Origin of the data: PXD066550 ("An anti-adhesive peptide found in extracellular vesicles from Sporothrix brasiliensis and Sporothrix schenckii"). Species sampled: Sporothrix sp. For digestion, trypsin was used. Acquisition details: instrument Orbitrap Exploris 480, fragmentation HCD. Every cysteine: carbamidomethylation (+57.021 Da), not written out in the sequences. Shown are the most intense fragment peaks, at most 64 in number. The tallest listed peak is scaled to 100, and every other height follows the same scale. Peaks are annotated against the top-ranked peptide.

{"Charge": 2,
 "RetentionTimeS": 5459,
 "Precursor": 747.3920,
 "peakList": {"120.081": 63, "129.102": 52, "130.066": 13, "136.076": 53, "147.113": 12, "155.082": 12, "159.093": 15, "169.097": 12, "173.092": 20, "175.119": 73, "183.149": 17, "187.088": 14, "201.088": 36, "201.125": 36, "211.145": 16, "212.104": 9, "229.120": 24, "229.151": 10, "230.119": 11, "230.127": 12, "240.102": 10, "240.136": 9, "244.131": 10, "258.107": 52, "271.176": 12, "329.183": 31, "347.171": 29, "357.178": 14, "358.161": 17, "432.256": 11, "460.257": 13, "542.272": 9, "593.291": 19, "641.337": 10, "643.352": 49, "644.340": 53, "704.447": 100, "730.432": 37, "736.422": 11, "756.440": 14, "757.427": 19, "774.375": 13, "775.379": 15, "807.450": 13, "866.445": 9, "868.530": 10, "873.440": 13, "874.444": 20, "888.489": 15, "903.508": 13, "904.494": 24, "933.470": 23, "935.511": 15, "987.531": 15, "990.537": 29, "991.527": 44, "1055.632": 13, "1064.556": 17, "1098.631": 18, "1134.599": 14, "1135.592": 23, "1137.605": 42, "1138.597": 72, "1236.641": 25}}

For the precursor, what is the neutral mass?
The m/z less the proton mass (1.00728), all multiplied by 2, is 1492.769 Da.

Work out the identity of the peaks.
175.119	y1 +R
643.352	y6
756.440	y7 +L
903.508	y8 +F
990.537	y9 +S
1137.605	y10 +F
201.088	b2 +AE
258.107	b3 +G
357.178	b4 +V
240.102	b3-H2O
173.092	a2
329.183	a4
120.081	imm F

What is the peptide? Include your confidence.
AEGVFSFLPATQAR, probability 99%

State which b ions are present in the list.
b2, b3 and b4.

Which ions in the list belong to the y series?
y1, y6, y7, y8, y9 and y10.

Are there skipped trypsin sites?
It has none.

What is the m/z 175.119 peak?
The peak at m/z 175.119 comes from y1, that is, the last residue (R), charge 1+.